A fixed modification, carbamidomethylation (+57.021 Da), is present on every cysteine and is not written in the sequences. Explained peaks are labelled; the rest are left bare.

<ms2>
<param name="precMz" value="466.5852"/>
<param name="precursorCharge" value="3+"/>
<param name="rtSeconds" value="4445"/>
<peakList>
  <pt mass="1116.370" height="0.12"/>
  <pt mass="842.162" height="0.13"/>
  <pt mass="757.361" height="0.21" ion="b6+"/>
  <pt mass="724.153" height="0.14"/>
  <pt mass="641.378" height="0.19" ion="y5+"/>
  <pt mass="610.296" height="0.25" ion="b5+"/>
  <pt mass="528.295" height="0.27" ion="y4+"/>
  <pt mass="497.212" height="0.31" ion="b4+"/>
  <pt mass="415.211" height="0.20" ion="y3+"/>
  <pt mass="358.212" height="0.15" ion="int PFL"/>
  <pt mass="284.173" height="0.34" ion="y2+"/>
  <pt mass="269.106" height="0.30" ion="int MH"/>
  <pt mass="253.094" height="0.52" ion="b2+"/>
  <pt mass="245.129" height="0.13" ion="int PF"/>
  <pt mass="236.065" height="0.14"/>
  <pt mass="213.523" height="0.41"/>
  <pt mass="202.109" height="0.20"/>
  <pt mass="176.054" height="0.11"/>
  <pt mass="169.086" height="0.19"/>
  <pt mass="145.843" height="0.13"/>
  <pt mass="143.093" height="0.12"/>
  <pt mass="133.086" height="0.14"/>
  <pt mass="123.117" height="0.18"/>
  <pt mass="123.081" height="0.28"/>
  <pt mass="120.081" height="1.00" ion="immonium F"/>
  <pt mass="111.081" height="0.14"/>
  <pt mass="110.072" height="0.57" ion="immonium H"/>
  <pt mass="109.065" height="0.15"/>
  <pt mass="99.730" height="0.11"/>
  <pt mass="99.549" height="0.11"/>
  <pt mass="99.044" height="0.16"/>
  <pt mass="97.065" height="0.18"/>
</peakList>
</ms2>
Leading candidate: DHPFLFLIMHK (firm, 99%)
Modified residues: none | Elemental formula: C68H100N16O14S | Calculated monoisotopic mass: 1396.7326 Da | Precursor error: +0.9 ppm | Matched intensity: 58% | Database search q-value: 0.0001 | Source protein: Plasminogen activator inhibitor 2 (SERPINB2, P05120) | Residues: 391-401 | Organism: Homo sapiens | Residues the ladder does not order: D1-H2, P3-F4, H10-K11

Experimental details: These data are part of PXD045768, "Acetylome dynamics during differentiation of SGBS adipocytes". Biological source: Homo sapiens. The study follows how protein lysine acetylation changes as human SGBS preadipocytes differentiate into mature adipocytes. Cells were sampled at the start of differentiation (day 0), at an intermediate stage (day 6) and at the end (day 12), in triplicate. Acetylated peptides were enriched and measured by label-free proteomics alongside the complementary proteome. Sample conditions: strain: SGBS; material: differentiating adipocytes (cells); treatment: adipogenic differentiation; extract: acetyl-lysine immunoaffinity enriched peptides. Proteins were proteolysed with trypsin. Analysis was carried out on Q Exactive HF.